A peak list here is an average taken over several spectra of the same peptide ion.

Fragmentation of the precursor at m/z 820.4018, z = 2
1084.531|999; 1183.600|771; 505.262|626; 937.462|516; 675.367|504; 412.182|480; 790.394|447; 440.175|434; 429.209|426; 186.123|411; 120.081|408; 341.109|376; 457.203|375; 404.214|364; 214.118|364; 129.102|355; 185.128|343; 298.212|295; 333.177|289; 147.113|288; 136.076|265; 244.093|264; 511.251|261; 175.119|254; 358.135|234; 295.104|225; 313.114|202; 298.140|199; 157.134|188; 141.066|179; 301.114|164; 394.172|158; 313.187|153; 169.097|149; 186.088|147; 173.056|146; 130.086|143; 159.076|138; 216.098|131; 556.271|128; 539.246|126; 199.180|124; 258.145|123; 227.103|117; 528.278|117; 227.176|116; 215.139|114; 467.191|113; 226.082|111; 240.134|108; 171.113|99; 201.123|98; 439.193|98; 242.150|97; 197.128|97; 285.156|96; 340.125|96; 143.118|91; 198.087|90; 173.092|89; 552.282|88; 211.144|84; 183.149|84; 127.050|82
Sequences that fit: {"GN(deam)ANVVFFDGITAGEK": "very high"}
Elemental formula: C73H110N18O25 | Calculated monoisotopic mass: 1638.7890 Da | Backbone bonds with an ion: 12 of 15 | From protein: Leu/Ile/Val-binding protein (livJ, P0AD96) | Location: 188-203 | Species: Escherichia coli
Peak annotations: 120.081 = immonium F, 129.102 = y1-H2O, 130.086 = y1-NH3, 143.118 = int GI-CO, 147.113 = y1, 171.113 = int GI, 173.056 = b2, 173.092 = int TA, 186.088 = int AN, 186.123 = int NV-CO, 197.128 = int IT-H2O, 214.118 = int NV, 215.139 = int IT, 216.098 = a3, 226.082 = b3-H2O, 244.093 = b3, 258.145 = y2-H2O, 285.156 = int ANV, 301.114 = int N(deam)AN, 313.187 = int NVV, 333.177 = y3, 340.125 = b4-H2O, 341.109 = b4-NH3, 358.135 = b4, 404.214 = y4, 429.209 = a5, 439.193 = b5-H2O, 440.175 = b5-NH3, 457.203 = b5, 467.191 = int FFDG, 505.262 = y5, 528.278 = a6, 539.246 = b6-NH3, 556.271 = b6, 675.367 = y7, 790.394 = y8, 937.462 = y9, 1084.531 = y10, 1183.600 = y11

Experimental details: Material from Escherichia coli was analysed. Fragmented using HCD.